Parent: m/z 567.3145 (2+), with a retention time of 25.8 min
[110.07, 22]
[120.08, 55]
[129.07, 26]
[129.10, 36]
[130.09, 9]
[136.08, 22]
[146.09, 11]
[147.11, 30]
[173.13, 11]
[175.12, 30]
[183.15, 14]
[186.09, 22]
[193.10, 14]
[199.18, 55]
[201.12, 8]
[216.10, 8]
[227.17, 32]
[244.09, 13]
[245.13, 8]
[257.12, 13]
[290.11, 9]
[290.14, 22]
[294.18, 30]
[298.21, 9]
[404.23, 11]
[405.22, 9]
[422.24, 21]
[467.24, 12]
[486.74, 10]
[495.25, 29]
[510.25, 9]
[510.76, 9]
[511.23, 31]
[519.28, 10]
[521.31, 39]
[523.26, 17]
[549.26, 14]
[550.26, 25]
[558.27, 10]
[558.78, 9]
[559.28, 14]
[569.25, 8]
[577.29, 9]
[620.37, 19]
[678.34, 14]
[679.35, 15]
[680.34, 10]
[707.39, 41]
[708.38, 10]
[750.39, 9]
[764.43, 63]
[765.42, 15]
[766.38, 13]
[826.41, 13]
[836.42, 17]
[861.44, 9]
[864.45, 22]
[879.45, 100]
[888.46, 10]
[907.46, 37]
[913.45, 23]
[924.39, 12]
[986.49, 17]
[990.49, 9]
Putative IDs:
1. ILAEGGGAK(+43.01)FK, probability 90%
Modifications: carbamylation on K9; Formula: C51H84N14O15; Calculated monoisotopic mass: 1132.6241 Da; Mass error: -8.5 ppm; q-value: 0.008; Source protein: Elongation factor Tu, mitochondrial (TUFM, P49411); Organism: Homo sapiens; Precursor neutral mass: 1132.614 Da; Order not shown by the fragments: E4-K9
Peak labels: y1 147.11, y2 294.18, y8 836.42, y9 907.46, b2 227.17, b3 298.21, y1-H2O 129.10, y1-NH3 130.09, a2 199.18, int GGA 186.09, int EGG 244.09, imm(F) 120.08

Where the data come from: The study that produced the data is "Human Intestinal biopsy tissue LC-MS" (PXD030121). The sample derives from Homo sapiens. Proteomic analysis of colon biopsy tissue from ulcerative colitis patients, comparing responders and non-responders to infliximab, and severe versus mild disease without infliximab history. The aim is to identify candidate drug targets and predictors of non-response to infliximab. Sample conditions: material: colon biopsy tissue; clinical group: severe ulcerative colitis; treatment: none (no infliximab history). Protease used: trypsin. The peptide ions were fragmented by HCD; the mass spectrometer was Orbitrap Exploris 480.